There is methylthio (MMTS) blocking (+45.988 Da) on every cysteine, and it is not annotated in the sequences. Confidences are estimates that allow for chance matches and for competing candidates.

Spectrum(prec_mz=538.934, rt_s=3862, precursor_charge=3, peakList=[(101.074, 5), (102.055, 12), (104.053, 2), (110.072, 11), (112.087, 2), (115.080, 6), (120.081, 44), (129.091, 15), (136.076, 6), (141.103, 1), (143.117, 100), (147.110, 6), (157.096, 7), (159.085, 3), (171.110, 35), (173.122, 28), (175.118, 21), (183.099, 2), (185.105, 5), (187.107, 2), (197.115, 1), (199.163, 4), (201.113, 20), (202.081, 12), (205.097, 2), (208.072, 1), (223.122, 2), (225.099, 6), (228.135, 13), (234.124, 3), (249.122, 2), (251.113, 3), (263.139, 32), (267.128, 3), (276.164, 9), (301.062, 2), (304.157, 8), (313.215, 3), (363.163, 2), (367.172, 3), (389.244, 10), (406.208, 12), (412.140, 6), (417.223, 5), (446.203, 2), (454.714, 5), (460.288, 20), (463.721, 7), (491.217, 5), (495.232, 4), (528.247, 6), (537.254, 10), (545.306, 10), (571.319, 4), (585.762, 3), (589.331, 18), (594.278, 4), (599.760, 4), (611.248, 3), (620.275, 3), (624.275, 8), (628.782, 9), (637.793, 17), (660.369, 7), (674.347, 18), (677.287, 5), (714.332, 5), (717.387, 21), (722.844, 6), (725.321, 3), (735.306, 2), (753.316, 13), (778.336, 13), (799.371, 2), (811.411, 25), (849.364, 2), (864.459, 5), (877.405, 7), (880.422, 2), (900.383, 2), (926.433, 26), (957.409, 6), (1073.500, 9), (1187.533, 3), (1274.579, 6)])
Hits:
* AVGISNFN(+0.98)HEQIER, probability 99%
PTMs: deamidation on N8
Elemental formula: C69H107N21O24
Matched intensity: 55%
Backbone bonds with an ion: 11 of 13
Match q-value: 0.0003
Protein: aldose reductase (AKR1B1, A0A8V0YJV4)
Species: Gallus gallus
Peak annotations: 102.055 (E immonium); 110.072 (H immonium); 112.087 (R-NH3 immonium); 120.081 (F immonium); 143.117 (a2); 157.096 (internal VG); 171.110 (b2); 175.118 (y1); 202.081 (internal SN); 228.135 (b3); 304.157 (y2); 406.208 (y6²⁺); 454.714 (y7-H2O²⁺); 463.721 (y7²⁺); 528.247 (y8-H2O²⁺); 537.254 (y8²⁺); 545.306 (y4); 585.762 (y9-NH3²⁺); 594.278 (y9²⁺); 628.782 (y10-H2O²⁺); 637.793 (y10²⁺); 674.347 (y5); 714.332 (y12-NH3²⁺); 722.844 (y12²⁺); 811.411 (y6); 926.433 (y7); 1073.500 (y8); 1187.533 (y9); 1274.579 (y10)

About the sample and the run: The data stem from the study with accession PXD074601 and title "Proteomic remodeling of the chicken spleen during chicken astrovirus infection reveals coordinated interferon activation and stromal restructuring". The sample is from Gallus gallus. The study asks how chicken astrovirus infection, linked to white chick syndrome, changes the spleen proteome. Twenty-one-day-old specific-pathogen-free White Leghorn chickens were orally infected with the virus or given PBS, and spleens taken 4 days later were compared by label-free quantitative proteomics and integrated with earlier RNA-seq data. Spleen homogenized in SDS buffer, FASP digestion with trypsin/LysC after TCEP reduction and MMTS alkylation; nanoAcquity UPLC RP-18 160 min gradient, Q Exactive, data-dependent top-12 MS/MS, label-free quantification. The sample: strain: specific-pathogen-free White Leghorn; material: spleen; time: 4 days post-infection. Peptides were produced with trypsin as the protease. Note that the instrument was Q Exactive.